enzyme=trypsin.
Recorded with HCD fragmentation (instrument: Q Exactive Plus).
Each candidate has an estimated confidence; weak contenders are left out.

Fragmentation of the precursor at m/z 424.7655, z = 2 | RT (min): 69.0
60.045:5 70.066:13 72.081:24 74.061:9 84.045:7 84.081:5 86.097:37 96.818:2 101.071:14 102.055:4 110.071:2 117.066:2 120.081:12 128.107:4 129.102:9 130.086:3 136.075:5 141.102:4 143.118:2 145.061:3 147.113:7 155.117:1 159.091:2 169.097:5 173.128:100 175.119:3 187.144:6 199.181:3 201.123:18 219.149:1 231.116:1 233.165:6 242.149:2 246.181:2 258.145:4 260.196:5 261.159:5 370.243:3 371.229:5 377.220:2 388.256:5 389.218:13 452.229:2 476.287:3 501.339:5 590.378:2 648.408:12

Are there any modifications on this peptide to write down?
Negative.

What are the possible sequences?
TVFLQIK (0.99)

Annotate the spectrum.
immonium V	72.081
a1	74.061
immonium Q-NH3	84.045
immonium K-NH3	84.081
immonium L/I	86.097
immonium Q	101.071
immonium F	120.081
y1-H2O	129.102
y1-NH3	130.086
y1	147.113
a2	173.128
b2	201.123
int(FL-CO)	233.165
int(LQ)	242.149
y2	260.196
int(FL)	261.159
y3-H2O	370.243
y3-NH3	371.229
y3	388.256
int(FLQ)	389.218
y4	501.339
y5	648.408